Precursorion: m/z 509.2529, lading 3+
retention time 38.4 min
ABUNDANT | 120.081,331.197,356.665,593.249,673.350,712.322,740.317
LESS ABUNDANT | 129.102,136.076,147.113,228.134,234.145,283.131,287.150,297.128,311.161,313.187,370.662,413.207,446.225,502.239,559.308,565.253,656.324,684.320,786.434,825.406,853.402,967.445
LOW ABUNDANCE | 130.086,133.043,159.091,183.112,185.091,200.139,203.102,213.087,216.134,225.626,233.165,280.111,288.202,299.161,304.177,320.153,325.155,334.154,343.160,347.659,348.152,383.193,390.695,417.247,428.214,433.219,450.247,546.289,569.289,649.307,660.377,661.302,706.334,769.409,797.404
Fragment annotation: 147.11 [y1 +K], 234.15 [y2 +S], 331.20 [y3 +P], 446.23 [y4 +D], 559.31 [y5 +L], 673.35 [y6 +N], 786.43 [y7 +L], 304.18 [b2 +FR], 433.22 [b3 +E], 593.25 [b4 +C(cam)], 297.13 [b4^2], 740.32 [b5 +F], 370.66 [b5^2], 853.40 [b6 +L], 967.45 [b7 +N], 129.10 [y1-H2O], 130.09 [y1-NH3], 216.13 [y2-H2O], 313.19 [y3-H2O], 428.21 [y4-H2O], 656.32 [y6-NH3], 769.41 [y7-NH3], 287.15 [b2-NH3], 565.25 [a4], 712.32 [a5], 825.41 [a6], 185.09 [int(PS)], 200.14 [int(LN-CO)], 213.09 [int(DP)], 228.13 [int(LN)], 343.16 [int(NLD)], 120.08 [F immonium], 133.04 [C(cam) immonium]
Proposed sequence: FREC(cam)FLNLDPSK - firm
Explained intensity: 77% | Bonds covered: 10 of 11 | Observed mass: 1524.737 Da | Order not shown by the fragments: F1-R2

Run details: Sample conditions: run type: standard. Fragmentation: HCD. Source: synthetic peptides.